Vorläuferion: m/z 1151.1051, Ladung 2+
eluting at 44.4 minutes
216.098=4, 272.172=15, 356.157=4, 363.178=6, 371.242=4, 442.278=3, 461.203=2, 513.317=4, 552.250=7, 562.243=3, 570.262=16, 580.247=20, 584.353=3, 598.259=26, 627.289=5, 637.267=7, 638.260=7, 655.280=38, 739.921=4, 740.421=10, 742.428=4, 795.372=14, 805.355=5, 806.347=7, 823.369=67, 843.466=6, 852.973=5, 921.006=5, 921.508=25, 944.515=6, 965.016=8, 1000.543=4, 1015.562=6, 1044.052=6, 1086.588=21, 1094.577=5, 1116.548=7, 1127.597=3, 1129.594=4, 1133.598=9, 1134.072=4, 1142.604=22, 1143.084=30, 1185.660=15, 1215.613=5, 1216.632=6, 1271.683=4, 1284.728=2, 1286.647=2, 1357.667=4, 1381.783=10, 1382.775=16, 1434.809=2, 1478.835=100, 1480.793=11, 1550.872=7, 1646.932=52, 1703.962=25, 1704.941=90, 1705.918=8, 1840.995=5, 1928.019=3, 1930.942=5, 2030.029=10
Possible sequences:
  NTSASHGPAPPVVAATTSAAAAVPR (0.99)
Mods: none
Precursor error: +3.6 ppm
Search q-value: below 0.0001
Order not fixed by the main ion series: N1-T2, S3-A4, P8-A9, S18-A19, P24-R25
Peaks accounted for:
mz,ion
216.098,b2
272.172,y2
356.157,b4-H2O
363.178,int HGPA
371.242,y3
442.278,y4
461.203,b5
513.317,y5
570.262,a6
580.247,b6-H2O
584.353,y6
598.259,b6
627.289,a7
637.267,b7-H2O
638.260,b7-NH3
655.280,b7
739.921,y16^2
742.428,y8
795.372,a9
805.355,b9-H2O
806.347,b9-NH3
823.369,b9
843.466,y9
921.006,y20^2
944.515,y10
1015.562,y11
1086.588,y12
1116.548,b12
1142.604,prec-NH3^2
1185.660,y13
1215.613,b13
1284.728,y14
1286.647,b14
1381.783,y15
1382.775,y15 13C
1478.835,y16
1646.932,y18
1703.962,y19
1840.995,y20
1928.019,y21
1930.942,b22
2030.029,b23

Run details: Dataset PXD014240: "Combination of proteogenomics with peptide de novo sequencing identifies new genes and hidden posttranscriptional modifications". The sample was obtained from Sordaria macrospora. The sample: strain: R19027 (wild type); genotype: wild type; genome: PRJNA391581; material: mycelium; time: 7 days; medium: BMM liquid medium; method: trypsin digestion, pH 8. Peptides were generated by digestion with trypsin.